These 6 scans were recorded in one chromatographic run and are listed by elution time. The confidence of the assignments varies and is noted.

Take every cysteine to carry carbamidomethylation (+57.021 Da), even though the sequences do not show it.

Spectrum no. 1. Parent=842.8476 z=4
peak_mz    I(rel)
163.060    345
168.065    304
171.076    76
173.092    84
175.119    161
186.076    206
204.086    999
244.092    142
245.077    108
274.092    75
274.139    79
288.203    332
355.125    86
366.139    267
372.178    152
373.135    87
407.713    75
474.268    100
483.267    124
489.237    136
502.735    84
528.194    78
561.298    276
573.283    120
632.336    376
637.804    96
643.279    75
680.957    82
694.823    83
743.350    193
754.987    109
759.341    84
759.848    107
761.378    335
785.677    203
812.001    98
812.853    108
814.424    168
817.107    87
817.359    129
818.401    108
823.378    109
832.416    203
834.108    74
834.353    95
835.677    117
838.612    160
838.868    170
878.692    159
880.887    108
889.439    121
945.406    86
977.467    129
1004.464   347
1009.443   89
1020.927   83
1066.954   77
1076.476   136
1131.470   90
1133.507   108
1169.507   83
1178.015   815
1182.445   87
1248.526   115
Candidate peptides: no peptide assigned

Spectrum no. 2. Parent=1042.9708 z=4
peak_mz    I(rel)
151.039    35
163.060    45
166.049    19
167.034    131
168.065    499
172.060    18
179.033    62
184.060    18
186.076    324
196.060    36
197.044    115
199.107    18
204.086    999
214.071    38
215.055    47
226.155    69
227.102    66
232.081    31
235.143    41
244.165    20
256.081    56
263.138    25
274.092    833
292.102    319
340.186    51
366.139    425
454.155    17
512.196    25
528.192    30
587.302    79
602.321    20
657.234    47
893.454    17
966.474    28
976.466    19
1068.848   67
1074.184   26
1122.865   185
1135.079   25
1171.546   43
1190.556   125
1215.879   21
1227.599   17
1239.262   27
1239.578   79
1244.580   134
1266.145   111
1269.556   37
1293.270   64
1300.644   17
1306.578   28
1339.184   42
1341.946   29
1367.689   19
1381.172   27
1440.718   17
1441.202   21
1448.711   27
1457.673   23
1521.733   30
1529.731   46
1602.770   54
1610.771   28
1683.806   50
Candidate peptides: no reliable match

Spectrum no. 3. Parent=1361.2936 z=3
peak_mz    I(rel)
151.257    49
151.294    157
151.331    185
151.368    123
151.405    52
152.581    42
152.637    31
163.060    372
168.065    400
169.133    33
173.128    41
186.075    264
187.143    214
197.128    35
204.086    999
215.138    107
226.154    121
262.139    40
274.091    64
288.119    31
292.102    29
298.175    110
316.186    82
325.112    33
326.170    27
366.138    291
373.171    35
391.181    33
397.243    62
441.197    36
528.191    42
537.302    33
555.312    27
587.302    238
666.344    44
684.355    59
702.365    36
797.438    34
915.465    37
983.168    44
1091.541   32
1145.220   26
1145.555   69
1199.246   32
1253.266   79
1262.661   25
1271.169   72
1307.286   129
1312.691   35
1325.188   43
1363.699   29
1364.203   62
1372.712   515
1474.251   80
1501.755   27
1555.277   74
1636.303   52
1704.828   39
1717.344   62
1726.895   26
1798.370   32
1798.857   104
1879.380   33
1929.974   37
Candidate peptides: {"TITVSAELPKPSISSN[+1540.5285]NSKPVEDK": "probable, 90%"}
Peak labels: oxonium HexNAc-2H2O at 168.065, oxonium HexNAc-H2O at 186.075, a2 at 187.143, b2-H2O at 197.128, oxonium HexNAc at 204.086, b2 at 215.138, int(PK) at 226.154, y2 at 262.139, int(SAE) at 288.119, b3-H2O at 298.175, b3 at 316.186, int(PVE) at 326.170, oxonium HexHexNAc at 366.138, y3-H2O at 373.171, y3 at 391.181, b4-H2O at 397.243, int(PVED) at 441.197, oxonium Hex2HexNAc at 528.191, b6-H2O at 555.312, y5 at 587.302, b7-H2O at 684.355, b7 at 702.365, b8-H2O at 797.438, Y2 3+ at 983.168, Y5 3+ at 1145.220, Y5 3+ 13C at 1145.555, Y0 2+ at 1271.169, Y1 2+ at 1372.712, Y2 2+ at 1474.251, y14 at 1501.755, Y3 2+ at 1555.277, Y4 2+ at 1636.303, y16 at 1726.895

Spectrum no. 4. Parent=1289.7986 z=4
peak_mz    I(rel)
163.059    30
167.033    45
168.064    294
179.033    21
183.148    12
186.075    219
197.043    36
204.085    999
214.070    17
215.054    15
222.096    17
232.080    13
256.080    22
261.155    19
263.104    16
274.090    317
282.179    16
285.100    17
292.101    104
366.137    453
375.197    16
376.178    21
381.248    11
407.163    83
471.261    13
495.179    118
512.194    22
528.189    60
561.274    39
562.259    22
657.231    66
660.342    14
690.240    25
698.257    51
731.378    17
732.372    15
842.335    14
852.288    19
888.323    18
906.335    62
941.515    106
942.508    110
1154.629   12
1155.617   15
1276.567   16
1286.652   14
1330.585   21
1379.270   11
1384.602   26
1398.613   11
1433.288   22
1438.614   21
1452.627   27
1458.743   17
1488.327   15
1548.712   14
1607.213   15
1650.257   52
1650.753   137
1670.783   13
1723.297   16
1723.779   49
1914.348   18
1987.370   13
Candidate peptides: {"M[+15.9949]HYDQSQPPYYN[+2059.7349]VTAMNVPIAVWNGGK": "probable, 90%"}
Peak labels: oxonium HexNAc-2H2O at 168.064, oxonium HexNAc-H2O at 186.075, oxonium HexNAc at 204.085, y3 at 261.155, oxonium NeuAc-H2O at 274.090, int(PIA) at 282.179, b2 at 285.100, oxonium NeuAc at 292.101, oxonium HexHexNAc at 366.137, y4 at 375.197, int(VPIA) at 381.248, y9 2+ at 471.261, oxonium HexHexNAcFuc at 512.194, oxonium Hex2HexNAc at 528.189, y5 at 561.274, oxonium HexHexNAcNeuAc at 657.231, y6 at 660.342, y7 at 731.378, b7-CH4SO at 842.335, b7-H2O at 888.323, b7 at 906.335, y9 at 941.515, y11 at 1154.629, Y0 2+ at 1548.712, Y1 2+ at 1650.257, Y1 2+ 13C at 1650.753

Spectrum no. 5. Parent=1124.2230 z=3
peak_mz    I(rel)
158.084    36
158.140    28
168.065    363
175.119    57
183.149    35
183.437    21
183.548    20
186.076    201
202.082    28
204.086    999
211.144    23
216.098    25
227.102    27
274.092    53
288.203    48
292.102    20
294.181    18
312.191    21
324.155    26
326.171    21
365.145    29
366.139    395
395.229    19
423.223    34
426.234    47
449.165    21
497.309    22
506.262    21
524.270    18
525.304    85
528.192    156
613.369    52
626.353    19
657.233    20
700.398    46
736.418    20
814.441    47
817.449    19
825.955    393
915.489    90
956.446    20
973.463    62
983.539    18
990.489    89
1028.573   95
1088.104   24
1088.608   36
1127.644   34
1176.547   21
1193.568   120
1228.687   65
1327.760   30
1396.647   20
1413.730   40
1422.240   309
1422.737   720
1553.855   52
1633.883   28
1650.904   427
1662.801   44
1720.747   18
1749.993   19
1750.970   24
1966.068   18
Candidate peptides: no reliable match

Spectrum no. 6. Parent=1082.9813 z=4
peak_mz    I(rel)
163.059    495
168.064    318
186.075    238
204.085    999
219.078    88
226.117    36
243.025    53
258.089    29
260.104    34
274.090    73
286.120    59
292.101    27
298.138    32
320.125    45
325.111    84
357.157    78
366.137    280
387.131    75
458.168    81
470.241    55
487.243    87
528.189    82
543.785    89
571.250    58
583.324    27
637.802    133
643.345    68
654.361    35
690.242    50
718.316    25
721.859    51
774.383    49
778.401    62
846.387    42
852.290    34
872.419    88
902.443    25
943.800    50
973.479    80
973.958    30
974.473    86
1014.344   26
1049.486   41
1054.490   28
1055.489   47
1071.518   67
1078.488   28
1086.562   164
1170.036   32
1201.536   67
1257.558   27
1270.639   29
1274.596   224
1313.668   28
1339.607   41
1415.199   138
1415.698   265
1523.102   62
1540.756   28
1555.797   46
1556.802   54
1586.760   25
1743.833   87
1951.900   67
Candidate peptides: {"M[+15.9949]ATPLLMQALPMGALPQGPMQNATK plus an N-glycan near 1703 Da; its composition is open": "probable, 90%"}
Peak labels: oxonium HexNAc-2H2O at 168.064, oxonium HexNAc-H2O at 186.075, oxonium HexNAc at 204.085, b2 at 219.078, int(PQ) at 226.117, int(MQ) at 260.104, int(PMG) at 286.120, b3 at 320.125, int(PMQ) at 357.157, oxonium HexHexNAc at 366.137, int(PMGAL) at 470.241, oxonium Hex2HexNAc at 528.189, int(PLLMQ) at 583.324, b6 at 643.345, int(PLLMQA) at 654.361, b7 at 774.383, b8 at 902.443, Y1 3+ at 943.800, b9 at 973.479, y9 at 974.473, y10-NH3 at 1054.490, y10 at 1071.518, b10 at 1086.562, Y0 2+ at 1313.668, Y1 2+ at 1415.199, Y1 2+ 13C at 1415.698, y15 at 1540.756, b15 at 1555.797, b15 13C at 1556.802

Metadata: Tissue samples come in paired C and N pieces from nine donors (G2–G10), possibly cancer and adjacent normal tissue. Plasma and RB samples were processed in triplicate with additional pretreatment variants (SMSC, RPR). Proteolysis was carried out with trypsin. Fragmentation: HCD.